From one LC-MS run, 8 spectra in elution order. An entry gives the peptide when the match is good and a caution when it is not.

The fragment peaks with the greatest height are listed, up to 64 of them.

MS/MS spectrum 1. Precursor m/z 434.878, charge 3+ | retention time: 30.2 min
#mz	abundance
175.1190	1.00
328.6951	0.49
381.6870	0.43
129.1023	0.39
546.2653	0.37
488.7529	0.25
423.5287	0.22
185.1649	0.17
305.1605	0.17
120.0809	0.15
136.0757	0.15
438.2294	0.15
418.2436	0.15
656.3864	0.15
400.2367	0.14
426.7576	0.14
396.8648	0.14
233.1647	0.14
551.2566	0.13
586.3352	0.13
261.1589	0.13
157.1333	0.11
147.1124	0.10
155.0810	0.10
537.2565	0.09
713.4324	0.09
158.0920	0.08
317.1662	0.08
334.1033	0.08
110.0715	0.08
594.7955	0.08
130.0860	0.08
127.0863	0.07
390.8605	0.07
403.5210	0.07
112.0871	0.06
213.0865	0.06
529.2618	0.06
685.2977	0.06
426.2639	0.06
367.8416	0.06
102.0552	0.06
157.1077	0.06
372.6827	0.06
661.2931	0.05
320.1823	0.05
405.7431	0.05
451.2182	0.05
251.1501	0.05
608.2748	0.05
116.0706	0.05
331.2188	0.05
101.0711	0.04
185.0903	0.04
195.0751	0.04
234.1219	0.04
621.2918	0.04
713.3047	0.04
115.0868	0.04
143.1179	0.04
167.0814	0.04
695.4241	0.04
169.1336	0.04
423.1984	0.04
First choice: NPDTIEQC[+71.0371]RR
Probability: 70%
Neutral mass: 1301.612 Da
Peak identities:
| m/z | ion |
|---|---|
| 101.0711 | Imm-Q |
| 102.0552 | Imm-E |
| 112.0871 | Imm-R-NH3 |
| 157.1077 | y1-H2O |
| 158.0920 | y1-NH3 |
| 175.1190 | y1 |
| 195.0751 | b2-NH3 |
| 317.1662 | y4^2 |
| 331.2188 | y2 |
| 372.6827 | y5-H2O^2 |
| 381.6870 | y5^2 |
| 396.8648 | y9^3 |
| 438.2294 | y6^2 |
| 488.7529 | y7^2 |
| 537.2565 | y8-H2O^2 |
| 546.2653 | y8^2 |
| 594.7955 | y9^2 |

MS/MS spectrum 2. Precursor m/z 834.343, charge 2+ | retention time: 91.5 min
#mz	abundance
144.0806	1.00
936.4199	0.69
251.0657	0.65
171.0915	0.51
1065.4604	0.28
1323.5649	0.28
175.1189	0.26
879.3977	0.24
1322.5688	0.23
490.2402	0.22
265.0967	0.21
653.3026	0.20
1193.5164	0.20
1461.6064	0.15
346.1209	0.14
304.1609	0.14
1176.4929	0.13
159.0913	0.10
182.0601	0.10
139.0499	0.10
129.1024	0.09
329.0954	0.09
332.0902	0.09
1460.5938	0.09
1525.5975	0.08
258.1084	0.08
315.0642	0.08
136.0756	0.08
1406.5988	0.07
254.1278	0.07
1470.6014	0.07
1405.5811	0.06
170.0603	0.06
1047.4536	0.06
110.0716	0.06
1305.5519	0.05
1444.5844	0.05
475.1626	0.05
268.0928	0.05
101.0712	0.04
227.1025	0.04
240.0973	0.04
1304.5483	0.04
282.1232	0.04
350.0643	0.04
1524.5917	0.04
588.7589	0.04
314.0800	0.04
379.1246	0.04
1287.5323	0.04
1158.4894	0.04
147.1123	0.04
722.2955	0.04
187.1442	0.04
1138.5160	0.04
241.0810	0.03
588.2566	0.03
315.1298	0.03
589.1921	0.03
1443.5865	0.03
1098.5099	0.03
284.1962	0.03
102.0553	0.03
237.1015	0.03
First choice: [+27.9949]-WMEQEGPEYWER
Probability: 65%
Neutral mass: 1666.671 Da
Peak identities:
| m/z | ion |
|---|---|
| 101.0712 | Imm-Q |
| 102.0553 | Imm-E |
| 136.0756 | Imm-Y |
| 159.0913 | Imm-W |
| 175.1189 | y1 |
| 304.1609 | y2 |
| 315.1298 | internal QEG |
| 346.1209 | b2 |
| 475.1626 | b3 |
| 490.2402 | y3 |
| 588.2566 | y9-H2O^2 |
| 588.7589 | y9-H2O^2 M+1 |
| 653.3026 | y4 |
| 879.3977 | y6 |
| 936.4199 | y7 |
| 1047.4536 | y8-H2O |
| 1065.4604 | y8 |
| 1176.4929 | y9-NH3 |
| 1193.5164 | y9 |
| 1304.5483 | y10-H2O |
| 1305.5519 | y10-H2O M+1 |
| 1322.5688 | y10 |
| 1323.5649 | y10 M+1 |

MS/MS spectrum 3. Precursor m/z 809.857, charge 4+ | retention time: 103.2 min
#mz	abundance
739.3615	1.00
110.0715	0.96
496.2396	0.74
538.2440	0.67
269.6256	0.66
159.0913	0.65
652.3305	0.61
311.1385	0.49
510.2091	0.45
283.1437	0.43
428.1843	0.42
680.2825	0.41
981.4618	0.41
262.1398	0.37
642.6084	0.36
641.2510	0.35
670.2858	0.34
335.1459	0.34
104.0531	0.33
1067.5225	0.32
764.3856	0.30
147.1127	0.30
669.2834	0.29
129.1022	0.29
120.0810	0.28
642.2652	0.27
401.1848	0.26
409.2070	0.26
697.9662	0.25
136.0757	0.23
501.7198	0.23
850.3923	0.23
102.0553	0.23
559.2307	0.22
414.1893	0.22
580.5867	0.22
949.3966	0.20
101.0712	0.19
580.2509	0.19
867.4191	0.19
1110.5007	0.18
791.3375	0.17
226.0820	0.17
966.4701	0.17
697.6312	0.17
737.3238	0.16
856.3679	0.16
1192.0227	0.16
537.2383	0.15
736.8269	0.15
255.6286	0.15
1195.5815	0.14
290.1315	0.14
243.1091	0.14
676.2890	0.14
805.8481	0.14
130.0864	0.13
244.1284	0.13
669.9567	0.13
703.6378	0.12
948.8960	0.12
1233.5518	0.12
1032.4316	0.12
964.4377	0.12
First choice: M[+15.9949]T[-18.0106]VAHMWFDNQIHEADTTENQSGVSFDK
Probability: 85%
Elemental formula: C139H202N38O48S2
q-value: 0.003
Organism: Mus musculus
Neutral mass: 3235.399 Da
Stretches of unproven order: M1-A4, N10-Q11, A15-T18, G23-V24
Peak identities:
| m/z | ion |
|---|---|
| 101.0712 | Imm-Q |
| 102.0553 | Imm-E |
| 104.0531 | Imm-M |
| 110.0715 | Imm-H |
| 120.0810 | Imm-F |
| 129.1022 | y1-H2O |
| 130.0864 | y1-NH3 |
| 147.1127 | y1 |
| 159.0913 | Imm-W |
| 243.1091 | internal NQ |
| 244.1284 | y2-H2O |
| 262.1398 | y2 |
| 269.6256 | b5^2 |
| 335.1459 | b6^2 |
| 401.1848 | b4 |
| 409.2070 | y3 |
| 428.1843 | b7^2 |
| 496.2396 | y4 |
| 501.7198 | b8^2 |
| 537.2383 | b13^3 |
| 538.2440 | b5 |
| 559.2307 | b9^2 |
| 580.2509 | b14^3 |
| 580.5867 | b14^3 M+1 |
| 652.3305 | y6 |
| 669.2834 | b6 |
| 680.2825 | b11^2 |
| 736.8269 | b12^2 |
| 737.3238 | b12^2 M+1 |
| 739.3615 | y7 |
| 805.8481 | y15-NH3^2 |
| 850.3923 | y8-NH3 |
| 867.4191 | y8 |
| 964.4377 | y9-NH3 |
| 981.4618 | y9 |
| 1110.5007 | y10 |

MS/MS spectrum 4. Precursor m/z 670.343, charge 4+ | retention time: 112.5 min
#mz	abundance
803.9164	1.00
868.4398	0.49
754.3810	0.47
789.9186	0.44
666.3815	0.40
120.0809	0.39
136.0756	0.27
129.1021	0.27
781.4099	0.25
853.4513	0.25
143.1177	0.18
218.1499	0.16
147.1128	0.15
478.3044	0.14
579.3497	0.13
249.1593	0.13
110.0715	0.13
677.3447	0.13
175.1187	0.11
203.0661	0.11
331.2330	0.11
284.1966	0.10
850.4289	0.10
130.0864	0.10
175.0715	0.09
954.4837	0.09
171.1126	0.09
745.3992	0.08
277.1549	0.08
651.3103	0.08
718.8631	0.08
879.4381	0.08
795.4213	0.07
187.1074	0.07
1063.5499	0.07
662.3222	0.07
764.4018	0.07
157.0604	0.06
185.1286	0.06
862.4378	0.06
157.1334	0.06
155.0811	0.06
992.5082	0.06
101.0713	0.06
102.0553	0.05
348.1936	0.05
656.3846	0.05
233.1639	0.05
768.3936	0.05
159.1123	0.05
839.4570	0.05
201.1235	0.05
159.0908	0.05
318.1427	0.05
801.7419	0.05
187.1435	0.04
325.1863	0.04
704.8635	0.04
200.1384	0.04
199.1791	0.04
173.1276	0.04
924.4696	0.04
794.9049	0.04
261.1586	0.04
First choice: no confident match
Neutral mass: 2677.343 Da

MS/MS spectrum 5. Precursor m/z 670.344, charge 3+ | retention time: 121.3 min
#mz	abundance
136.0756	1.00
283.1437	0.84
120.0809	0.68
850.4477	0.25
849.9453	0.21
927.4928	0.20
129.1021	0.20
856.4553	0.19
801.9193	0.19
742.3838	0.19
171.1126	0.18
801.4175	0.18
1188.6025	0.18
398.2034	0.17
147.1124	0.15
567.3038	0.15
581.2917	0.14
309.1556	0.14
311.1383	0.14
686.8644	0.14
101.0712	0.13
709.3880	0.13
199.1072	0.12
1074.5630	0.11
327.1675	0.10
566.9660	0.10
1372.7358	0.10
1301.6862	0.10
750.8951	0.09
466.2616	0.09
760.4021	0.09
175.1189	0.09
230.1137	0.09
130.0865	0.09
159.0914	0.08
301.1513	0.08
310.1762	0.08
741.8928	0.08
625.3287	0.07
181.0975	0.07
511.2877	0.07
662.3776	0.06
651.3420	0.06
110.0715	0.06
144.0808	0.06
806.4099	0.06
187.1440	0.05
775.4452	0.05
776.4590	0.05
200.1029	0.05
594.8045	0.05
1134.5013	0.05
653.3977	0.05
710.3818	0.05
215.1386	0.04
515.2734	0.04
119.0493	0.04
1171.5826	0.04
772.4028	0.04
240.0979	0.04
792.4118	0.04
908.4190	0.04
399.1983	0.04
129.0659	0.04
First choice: YFPTQALNFAFKDK[+27.9949]YK
Probability: 90%
Elemental formula: C98H137N21O25
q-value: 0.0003
Neutral mass: 2008.010 Da
Stretches of unproven order: Y1-F2
Peak identities:
| m/z | ion |
|---|---|
| 101.0712 | Imm-Q |
| 120.0809 | Imm-F |
| 129.1021 | y1-H2O |
| 130.0865 | y1-NH3 |
| 136.0756 | Imm-Y |
| 147.1124 | y1 |
| 171.1126 | internal PT-CO |
| 181.0975 | internal PT-H2O |
| 199.1072 | internal PT |
| 200.1029 | internal QA |
| 230.1137 | internal TQ |
| 283.1437 | a2 |
| 301.1513 | internal TQA |
| 309.1556 | internal PTQ-H2O |
| 310.1762 | y2 |
| 311.1383 | b2 |
| 327.1675 | internal PTQ |
| 398.2034 | internal PTQA |
| 466.2616 | y3 |
| 511.2877 | internal PTQAL |
| 566.9660 | y14^3 |
| 567.3038 | y14^3 M+1 |
| 581.2917 | y4 |
| 594.8045 | y9^2 |
| 625.3287 | internal PTQALN |
| 651.3420 | y10^2 |
| 686.8644 | y11^2 |
| 709.3880 | y5 |
| 741.8928 | y12-H2O^2 |
| 742.3838 | y12-NH3^2 |
| 750.8951 | y12^2 |
| 792.4118 | y13-H2O^2 |
| 801.4175 | y13^2 |
| 801.9193 | y13^2 M+1 |
| 849.9453 | y14^2 |
| 850.4477 | y14^2 M+1 |
| 856.4553 | y6 |
| 927.4928 | y7 |
| 1074.5630 | y8 |
| 1171.5826 | y9-NH3 |
| 1188.6025 | y9 |
| 1301.6862 | y10 |

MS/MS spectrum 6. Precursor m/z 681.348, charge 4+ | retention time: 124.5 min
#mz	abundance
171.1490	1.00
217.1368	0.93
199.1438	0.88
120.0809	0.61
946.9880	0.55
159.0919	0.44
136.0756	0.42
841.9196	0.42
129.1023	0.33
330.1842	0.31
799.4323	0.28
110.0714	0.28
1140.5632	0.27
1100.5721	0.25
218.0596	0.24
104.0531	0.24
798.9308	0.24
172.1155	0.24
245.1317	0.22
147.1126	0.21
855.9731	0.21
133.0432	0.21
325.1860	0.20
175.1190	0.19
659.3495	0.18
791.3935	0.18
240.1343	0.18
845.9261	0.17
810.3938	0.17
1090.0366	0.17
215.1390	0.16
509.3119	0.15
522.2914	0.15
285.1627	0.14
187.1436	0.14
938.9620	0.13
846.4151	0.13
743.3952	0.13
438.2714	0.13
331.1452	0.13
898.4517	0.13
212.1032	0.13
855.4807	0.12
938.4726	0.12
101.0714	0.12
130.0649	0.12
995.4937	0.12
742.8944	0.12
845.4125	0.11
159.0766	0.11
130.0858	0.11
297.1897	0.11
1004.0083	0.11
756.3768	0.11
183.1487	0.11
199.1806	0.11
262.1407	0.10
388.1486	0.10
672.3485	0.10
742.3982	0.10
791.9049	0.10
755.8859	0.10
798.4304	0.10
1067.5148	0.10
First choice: VVMITGDNPLTAC[+71.0371]HVAQELHFIDK
Probability: 65%
Neutral mass: 2721.363 Da
Peak identities:
| m/z | ion |
|---|---|
| 101.0714 | Imm-Q |
| 104.0531 | Imm-M |
| 110.0714 | Imm-H |
| 120.0809 | Imm-F |
| 129.1023 | y1-H2O |
| 130.0858 | y1-NH3 |
| 147.1126 | y1 |
| 159.0766 | internal TG |
| 171.1490 | a2 |
| 187.1436 | internal IT-CO |
| 199.1438 | b2 |
| 212.1032 | internal NP |
| 215.1390 | internal IT |
| 217.1368 | internal MI-CO |
| 245.1317 | internal MI |
| 262.1407 | y2 |
| 325.1860 | internal NPL |
| 330.1842 | b3 |
| 388.1486 | internal TGDN |
| 522.2914 | y4 |
| 659.3495 | y5 |
| 791.3935 | y13^2 |
| 841.9196 | y14^2 |
| 938.4726 | y16-NH3^2 |
| 946.9880 | y16^2 |
| 995.4937 | y17-NH3^2 |
| 1004.0083 | y17^2 |
| 1090.0366 | y19^2 |
| 1100.5721 | y9 |
| 1140.5632 | y20^2 |

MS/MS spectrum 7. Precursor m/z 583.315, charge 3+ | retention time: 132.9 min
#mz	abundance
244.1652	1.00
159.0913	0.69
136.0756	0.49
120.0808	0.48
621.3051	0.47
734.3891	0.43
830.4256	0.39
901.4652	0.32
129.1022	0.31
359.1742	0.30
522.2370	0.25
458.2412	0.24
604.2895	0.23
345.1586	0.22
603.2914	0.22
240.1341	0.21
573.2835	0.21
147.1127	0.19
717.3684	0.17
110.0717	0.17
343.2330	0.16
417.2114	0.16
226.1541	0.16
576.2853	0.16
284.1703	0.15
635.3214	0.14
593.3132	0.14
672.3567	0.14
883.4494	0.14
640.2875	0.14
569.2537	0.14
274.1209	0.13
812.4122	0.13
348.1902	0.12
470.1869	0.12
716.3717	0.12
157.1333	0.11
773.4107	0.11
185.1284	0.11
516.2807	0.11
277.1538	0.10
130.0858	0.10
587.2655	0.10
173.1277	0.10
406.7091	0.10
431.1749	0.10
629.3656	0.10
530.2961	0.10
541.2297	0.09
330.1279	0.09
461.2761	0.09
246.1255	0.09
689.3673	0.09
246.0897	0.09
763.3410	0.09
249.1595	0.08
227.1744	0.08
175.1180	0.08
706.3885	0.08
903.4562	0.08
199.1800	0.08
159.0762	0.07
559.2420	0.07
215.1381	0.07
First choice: VC[+71.0371]ALYILAGTVDDVPK
Probability: 75%
Neutral mass: 1746.923 Da
Peak identities:
| m/z | ion |
|---|---|
| 129.1022 | y1-H2O |
| 130.0858 | y1-NH3 |
| 136.0756 | Imm-Y |
| 147.1127 | y1 |
| 157.1333 | internal AL-CO |
| 159.0762 | internal GT |
| 185.1284 | internal AL |
| 199.1800 | internal IL-CO |
| 226.1541 | y2-H2O |
| 227.1744 | internal IL |
| 244.1652 | y2 |
| 246.0897 | internal C[+71.0371]A |
| 246.1255 | a2 |
| 249.1595 | internal LY-CO |
| 274.1209 | b2 |
| 277.1538 | internal LY |
| 330.1279 | internal VDD |
| 343.2330 | y3 |
| 345.1586 | b3 |
| 348.1902 | internal ALY |
| 359.1742 | internal C[+71.0371]AL |
| 406.7091 | y8-H2O^2 |
| 431.1749 | internal TVDD |
| 458.2412 | b4 |
| 461.2761 | internal ALYI |
| 522.2370 | internal C[+71.0371]ALY |
| 573.2835 | y5 |
| 593.3132 | a5 |
| 603.2914 | b5-H2O |
| 621.3051 | b5 |
| 672.3567 | y6 |
| 716.3717 | b6-H2O |
| 734.3891 | b6 |
| 773.4107 | y7 |
| 812.4122 | y8-H2O |
| 830.4256 | y8 |
| 883.4494 | y9-H2O |
| 901.4652 | y9 |

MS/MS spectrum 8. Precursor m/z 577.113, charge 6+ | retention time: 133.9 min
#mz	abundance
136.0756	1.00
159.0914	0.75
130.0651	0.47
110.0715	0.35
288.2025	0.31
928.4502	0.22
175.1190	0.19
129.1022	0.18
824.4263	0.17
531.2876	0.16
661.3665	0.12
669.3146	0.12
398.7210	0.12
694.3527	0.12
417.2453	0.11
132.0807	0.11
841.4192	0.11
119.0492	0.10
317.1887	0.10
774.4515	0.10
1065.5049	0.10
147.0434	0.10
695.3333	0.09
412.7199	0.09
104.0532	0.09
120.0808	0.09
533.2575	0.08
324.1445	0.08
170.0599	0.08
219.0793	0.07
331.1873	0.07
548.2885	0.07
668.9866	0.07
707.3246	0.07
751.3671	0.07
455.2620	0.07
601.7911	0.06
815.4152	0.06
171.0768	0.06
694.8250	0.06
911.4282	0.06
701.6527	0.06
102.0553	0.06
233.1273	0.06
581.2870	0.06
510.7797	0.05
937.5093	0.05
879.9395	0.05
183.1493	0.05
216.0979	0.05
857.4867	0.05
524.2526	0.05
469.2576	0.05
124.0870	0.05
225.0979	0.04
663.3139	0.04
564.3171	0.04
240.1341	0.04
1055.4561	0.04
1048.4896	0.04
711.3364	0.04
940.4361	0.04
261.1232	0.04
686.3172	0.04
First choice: YPIE[+14.0157]HGIITNWDDMEKIWHHSFYNELR
Probability: 85%
Elemental formula: C160H225N41O44S
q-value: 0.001
Neutral mass: 3456.634 Da
Stretches of unproven order: Y1-P2, I3-G6, T9-W11, D13-M14
Peak identities:
| m/z | ion |
|---|---|
| 102.0553 | Imm-E |
| 104.0532 | Imm-M |
| 110.0715 | Imm-H |
| 120.0808 | Imm-F |
| 136.0756 | Imm-Y |
| 159.0914 | Imm-W |
| 175.1190 | y1 |
| 216.0979 | internal TN |
| 225.0979 | internal HS |
| 233.1273 | a2 |
| 261.1232 | b2 |
| 288.2025 | y2 |
| 324.1445 | internal WH |
| 412.7199 | b7^2 |
| 417.2453 | y3 |
| 469.2576 | b8^2 |
| 510.7797 | b9-H2O^2 |
| 524.2526 | y8-H2O^2 |
| 531.2876 | y4 |
| 533.2575 | y8^2 |
| 601.7911 | y9^2 |
| 661.3665 | internal PIE[+14.0157]HGI |
| 668.9866 | y15^3 |
| 686.3172 | y10-NH3^2 |
| 694.3527 | y5 |
| 694.8250 | y10^2 |
| 707.3246 | y16^3 |
| 711.3364 | b6 |
| 751.3671 | y11^2 |
| 815.4152 | y12^2 |
| 824.4263 | b7 |
| 841.4192 | y6 |
| 879.9395 | y13^2 |
| 911.4282 | y7-NH3 |
| 928.4502 | y7 |
| 937.5093 | b8 |
| 1048.4896 | y8-NH3 |
| 1065.5049 | y8 |

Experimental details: The specimen is from Mus musculus. Experimental condition: genotype: wild type; material: intestine; extract: integral membrane fraction (carbonate-extracted); time: adult. Digested with trypsin.